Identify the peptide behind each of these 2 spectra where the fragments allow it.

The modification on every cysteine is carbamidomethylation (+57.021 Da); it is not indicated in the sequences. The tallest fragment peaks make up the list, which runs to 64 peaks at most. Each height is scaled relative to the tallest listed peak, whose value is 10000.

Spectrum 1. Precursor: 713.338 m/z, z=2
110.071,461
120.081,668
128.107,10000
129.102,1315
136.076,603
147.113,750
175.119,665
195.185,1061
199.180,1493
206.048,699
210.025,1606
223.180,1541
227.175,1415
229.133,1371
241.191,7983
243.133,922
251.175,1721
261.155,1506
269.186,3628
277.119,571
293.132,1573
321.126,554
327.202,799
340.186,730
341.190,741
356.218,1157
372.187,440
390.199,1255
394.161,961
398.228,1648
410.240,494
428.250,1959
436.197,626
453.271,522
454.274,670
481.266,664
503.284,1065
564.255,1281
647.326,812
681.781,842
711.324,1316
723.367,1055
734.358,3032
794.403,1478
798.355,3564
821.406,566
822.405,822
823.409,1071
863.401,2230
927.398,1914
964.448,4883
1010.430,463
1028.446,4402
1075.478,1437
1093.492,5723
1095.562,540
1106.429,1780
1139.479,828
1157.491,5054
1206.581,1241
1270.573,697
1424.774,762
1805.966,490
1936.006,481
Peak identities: 175.119 is y1 +R, 436.197 is y3 +M(ox)N, 564.255 is y4 +Q, 711.324 is y5 +F, 798.355 is y6 +S, 927.398 is y7 +E, 1028.446 is y8 +T, 1157.491 is y9 +E, 1270.573 is y10 +L, 269.186 is b2 +(ac)-LL, 398.228 is b3 +E, 647.326 is y5-CH4SO, 734.358 is y6-CH4SO, 863.401 is y7-CH4SO, 964.448 is y8-CH4SO, 1010.430 is y8-H2O, 1093.492 is y9-CH4SO, 1139.479 is y9-H2O, 1206.581 is y10-CH4SO, 251.175 is b2-H2O, 481.266 is b4-H2O, 128.107 is a1, 241.191 is a2, 243.133 is internal LE, 120.081 is F immonium
Proposed peptide: (ac)-LLETESFQM(ox)NR
Match probability: 0.75
Observed mass: 1424.661 Da

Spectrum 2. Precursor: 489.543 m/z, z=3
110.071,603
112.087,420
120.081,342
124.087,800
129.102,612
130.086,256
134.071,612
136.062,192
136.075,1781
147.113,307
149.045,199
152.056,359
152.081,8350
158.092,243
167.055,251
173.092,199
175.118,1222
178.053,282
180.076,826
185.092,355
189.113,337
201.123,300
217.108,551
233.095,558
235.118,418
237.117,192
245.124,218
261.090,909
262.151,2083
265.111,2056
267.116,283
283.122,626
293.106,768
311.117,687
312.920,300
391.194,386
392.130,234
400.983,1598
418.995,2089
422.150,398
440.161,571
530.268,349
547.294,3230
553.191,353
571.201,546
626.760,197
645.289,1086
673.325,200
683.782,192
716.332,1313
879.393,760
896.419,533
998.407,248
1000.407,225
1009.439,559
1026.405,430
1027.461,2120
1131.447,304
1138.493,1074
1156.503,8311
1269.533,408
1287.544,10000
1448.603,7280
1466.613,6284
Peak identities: 175.118 is y1 +R, 262.151 is y2 +S, 391.194 is y3 +E, 547.294 is y4 +R, 896.419 is y7 +YAD, 1027.461 is y8 +M, 1156.503 is y9 +E, 1287.544 is y10 +M, 180.076 is b1 +(ac)-H, 311.117 is b2 +M, 440.161 is b3 +E, 571.201 is b4 +M, 158.092 is y1-NH3, 245.124 is y2-NH3, 530.268 is y4-NH3, 645.289 is y5-NH3, 716.332 is y6-NH3, 879.393 is y7-NH3, 1138.493 is y9-H2O, 1269.533 is y10-H2O, 293.106 is b2-H2O, 422.150 is b3-H2O, 553.191 is b4-H2O, 152.081 is a1, 283.122 is a2, 1466.613 is parent, 233.095 is internal ME-CO, 261.090 is internal ME, 392.130 is internal MEM, 110.071 is H immonium, 112.087 is R-NH3 immonium, 136.075 is Y immonium
Proposed peptide: (ac)-HMEMYADRESR
Match probability: 0.85
Calculated monoisotopic mass: 1465.6078 Da
Explained intensity: 72%
Bonds covered: 8 of 10
Organism: Homo sapiens
Observed mass: 1465.607 Da
Residues whose order the peaks leave open: Y5-D7

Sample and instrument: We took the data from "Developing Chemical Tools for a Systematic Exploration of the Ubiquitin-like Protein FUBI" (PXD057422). The sample was taken from Homo sapiens. Protease for the digest: trypsin. The mass spectrometer used for acquisition was Orbitrap Exploris 480. Fragment m/z values are singly charged equivalents where a charge could be assigned, and as recorded otherwise.